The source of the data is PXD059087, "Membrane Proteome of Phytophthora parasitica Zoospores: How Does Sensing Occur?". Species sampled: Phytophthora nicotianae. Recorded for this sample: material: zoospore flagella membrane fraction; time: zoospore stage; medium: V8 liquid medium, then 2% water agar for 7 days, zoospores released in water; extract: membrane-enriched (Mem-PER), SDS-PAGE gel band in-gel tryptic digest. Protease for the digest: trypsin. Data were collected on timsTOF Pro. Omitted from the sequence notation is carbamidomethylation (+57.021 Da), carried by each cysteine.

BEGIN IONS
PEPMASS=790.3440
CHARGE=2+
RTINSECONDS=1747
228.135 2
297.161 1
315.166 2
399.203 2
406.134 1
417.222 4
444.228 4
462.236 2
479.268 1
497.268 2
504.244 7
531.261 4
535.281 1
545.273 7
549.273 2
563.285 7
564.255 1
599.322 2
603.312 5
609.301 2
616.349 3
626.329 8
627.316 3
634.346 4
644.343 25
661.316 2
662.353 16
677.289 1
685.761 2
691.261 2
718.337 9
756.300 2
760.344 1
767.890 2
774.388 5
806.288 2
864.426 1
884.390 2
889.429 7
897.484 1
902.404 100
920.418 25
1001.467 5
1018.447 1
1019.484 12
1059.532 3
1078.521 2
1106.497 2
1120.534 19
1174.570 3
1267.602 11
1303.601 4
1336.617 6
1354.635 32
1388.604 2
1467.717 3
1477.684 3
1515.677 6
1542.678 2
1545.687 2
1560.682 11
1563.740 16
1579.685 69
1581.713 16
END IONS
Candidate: M[+15.9949]EEDGLDIDELER [90%]
Modifications: oxidation on M1
Calculated monoisotopic mass: 1578.6719 Da
Error: +1.0 ppm
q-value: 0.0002
Fragment ions: 661.32 = y5, 691.26 = b6, 806.29 = b7, 889.43 = y7, 1059.53 = y9, 1174.57 = y10, 1303.60 = y11, 1579.69 = precursor